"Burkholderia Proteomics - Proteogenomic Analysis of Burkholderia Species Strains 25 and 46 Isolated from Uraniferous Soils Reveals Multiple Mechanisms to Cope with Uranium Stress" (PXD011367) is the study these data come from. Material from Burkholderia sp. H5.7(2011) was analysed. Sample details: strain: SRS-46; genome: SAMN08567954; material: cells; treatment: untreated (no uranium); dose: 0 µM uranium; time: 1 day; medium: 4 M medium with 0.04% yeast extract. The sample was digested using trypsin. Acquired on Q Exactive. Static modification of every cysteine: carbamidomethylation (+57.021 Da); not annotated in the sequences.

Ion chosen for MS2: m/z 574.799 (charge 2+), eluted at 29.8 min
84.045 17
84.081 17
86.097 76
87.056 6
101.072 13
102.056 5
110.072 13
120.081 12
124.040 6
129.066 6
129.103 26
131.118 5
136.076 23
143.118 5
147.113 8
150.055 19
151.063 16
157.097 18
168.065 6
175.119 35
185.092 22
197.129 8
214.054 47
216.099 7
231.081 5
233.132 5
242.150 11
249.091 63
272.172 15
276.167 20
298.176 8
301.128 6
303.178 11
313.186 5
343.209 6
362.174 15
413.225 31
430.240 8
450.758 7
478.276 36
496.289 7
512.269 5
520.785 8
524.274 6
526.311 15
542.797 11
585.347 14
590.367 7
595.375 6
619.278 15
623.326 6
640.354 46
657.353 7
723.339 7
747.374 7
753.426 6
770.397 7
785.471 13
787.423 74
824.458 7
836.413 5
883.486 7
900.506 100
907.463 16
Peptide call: TM[Oxidation]LFNIHTR
Probability: 0.99
PTMs: oxidation on M2
Calculated mass: 1147.5808 Da
Intensity explained: 55%
Bonds covered: 8 of 8
Source protein: Glycerol kinase (glpK, A0A0J5XDW6)
Residues: 189-197
Labelled peaks:
900.51,y7
86.10,Imm-L/I
787.42,y6
249.09,b2
640.35,y5
175.12,y1
413.23,y3
185.09,b2-CH4SO
276.17,y2
362.17,b3
526.31,y4
110.07,Imm-H
120.08,Imm-F
542.80,p-CH4SO++
298.18,b3-CH4SO
450.76,y7++
883.49,y7-NH3
770.40,y6-NH3
524.27,y8++
623.33,y5-NH3
87.06,Imm-N
231.08,b2-H2O